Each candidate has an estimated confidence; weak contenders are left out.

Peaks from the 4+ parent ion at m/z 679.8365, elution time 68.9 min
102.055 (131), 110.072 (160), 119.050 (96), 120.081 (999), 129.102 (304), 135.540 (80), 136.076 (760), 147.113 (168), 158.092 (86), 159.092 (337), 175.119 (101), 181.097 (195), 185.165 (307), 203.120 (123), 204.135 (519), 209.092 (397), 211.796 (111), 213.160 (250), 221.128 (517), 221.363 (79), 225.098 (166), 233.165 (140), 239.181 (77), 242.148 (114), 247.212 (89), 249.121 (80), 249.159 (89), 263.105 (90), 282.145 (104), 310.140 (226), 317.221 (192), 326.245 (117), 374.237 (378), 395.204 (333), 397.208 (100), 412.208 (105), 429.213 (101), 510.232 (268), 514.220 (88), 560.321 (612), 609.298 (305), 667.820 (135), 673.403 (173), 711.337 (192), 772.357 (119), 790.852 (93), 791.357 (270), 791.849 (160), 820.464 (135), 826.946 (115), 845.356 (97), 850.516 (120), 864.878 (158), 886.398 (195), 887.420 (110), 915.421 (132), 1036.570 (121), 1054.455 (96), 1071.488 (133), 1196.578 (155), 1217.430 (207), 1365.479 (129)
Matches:
- VILQPLEGIM[Oxidation]GSDYINANYVDGYR (90%)
Molecular formula: C121H186N30O39S
Calculated monoisotopic mass: 2715.3214 Da
Bonds covered: 10 of 23
Measured neutral mass: 2715.317 Da
Stretches of unproven order: V1-I2, Q4-G8, I9-I15, N16-A17, G22-Y23
Peak labels:
  175.12 y1
  395.20 y3
  510.23 y4
  609.30 y5
  772.36 y6
  886.40 y7
  1071.49 y9
  213.16 b2
  326.25 b3
  850.52 b8
  158.09 y1-NH3
  1054.46 y9-NH3
  185.17 a2
  397.21 internal-PLEG
  102.06 imm. E
  136.08 imm. Y

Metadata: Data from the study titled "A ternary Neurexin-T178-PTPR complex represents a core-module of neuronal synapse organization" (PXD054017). Organisms in this study: Mus musculus and Rattus norvegicus. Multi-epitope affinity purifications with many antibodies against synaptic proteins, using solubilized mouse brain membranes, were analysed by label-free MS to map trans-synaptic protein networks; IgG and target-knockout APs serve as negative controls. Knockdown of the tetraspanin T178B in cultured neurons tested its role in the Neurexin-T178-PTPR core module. The peptides come from proteins digested with trypsin.